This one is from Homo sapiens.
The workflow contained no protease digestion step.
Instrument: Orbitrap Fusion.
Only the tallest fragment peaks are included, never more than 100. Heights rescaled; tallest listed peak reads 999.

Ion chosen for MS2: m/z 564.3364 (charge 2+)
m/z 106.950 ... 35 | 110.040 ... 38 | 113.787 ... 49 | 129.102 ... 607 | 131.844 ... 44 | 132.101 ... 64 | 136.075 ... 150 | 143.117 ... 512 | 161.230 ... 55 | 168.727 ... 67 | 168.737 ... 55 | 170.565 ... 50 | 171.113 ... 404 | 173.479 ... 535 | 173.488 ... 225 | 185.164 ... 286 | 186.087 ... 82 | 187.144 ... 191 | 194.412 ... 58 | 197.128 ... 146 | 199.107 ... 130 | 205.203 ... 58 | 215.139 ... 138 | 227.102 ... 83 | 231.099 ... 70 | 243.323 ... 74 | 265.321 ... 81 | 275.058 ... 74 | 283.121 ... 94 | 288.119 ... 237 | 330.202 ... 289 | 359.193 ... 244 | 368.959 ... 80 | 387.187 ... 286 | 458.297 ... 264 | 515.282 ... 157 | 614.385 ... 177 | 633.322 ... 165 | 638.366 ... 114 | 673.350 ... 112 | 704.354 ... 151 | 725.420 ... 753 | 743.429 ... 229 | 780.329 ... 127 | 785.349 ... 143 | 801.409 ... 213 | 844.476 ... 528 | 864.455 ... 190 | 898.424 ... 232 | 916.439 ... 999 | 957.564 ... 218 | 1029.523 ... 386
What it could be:
1. AVITEGVKPTL [0.99]
Chemical formula: C51H90N12O16 | Precursor mass error: -1.4 ppm | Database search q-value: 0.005 | Source protein: Transcription elongation factor SPT5 (SUPT5H, O00267) | Organism: Homo sapiens
Peak annotations: y1 (132.10), y3 (330.20), y4 (458.30), y6 (614.39), y7 (743.43), y8 (844.48), y9 (957.56), b2 (171.11), y2-H2O (215.14), y7-H2O (725.42), a2 (143.12), internal TEG (288.12), internal TEGV (387.19)